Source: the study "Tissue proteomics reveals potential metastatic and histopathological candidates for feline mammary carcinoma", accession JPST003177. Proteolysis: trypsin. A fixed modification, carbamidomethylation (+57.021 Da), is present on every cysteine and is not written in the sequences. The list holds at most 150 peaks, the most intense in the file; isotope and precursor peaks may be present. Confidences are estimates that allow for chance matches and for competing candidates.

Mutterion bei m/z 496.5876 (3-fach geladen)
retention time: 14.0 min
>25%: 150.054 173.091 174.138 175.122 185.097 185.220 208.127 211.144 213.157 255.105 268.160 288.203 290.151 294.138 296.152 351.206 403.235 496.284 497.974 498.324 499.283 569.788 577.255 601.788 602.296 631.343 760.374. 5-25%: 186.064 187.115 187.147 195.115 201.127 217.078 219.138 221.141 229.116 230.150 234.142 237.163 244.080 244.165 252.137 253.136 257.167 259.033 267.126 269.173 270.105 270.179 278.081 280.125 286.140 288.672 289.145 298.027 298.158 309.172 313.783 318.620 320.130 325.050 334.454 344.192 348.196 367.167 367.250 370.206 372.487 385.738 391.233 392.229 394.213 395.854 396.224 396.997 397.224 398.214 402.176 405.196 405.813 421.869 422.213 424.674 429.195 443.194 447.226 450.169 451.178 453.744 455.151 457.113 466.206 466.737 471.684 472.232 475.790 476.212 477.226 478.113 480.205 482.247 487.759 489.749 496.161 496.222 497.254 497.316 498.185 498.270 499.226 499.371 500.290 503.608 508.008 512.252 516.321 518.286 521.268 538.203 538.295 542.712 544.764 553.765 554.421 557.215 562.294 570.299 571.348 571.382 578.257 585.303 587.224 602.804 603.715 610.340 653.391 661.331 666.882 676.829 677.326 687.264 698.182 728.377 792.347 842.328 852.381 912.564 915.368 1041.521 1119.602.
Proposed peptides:
- ATLPPTM(+15.99)EDLDIR, probability 98%
Mods: oxidation on M7
Calculated monoisotopic mass: 1486.7337 Da
Explained intensity: 17%
Bond coverage: 7 of 12
Order not fixed by the main ion series: A1-T2, P4-M7, I12-R13
Peak assignments: 288.203 y2 | 403.235 y3 | 516.321 y4 | 631.343 y5 | 760.374 y6 | 601.788 y10^2+ | 173.091 b2 | 728.377 b7 | 499.283 y4-NH3 | 1041.521 y9-CH4SO | 569.788 y10-CH4SO^2+ | 268.160 b3-H2O | 500.290 y4-NH3 isotope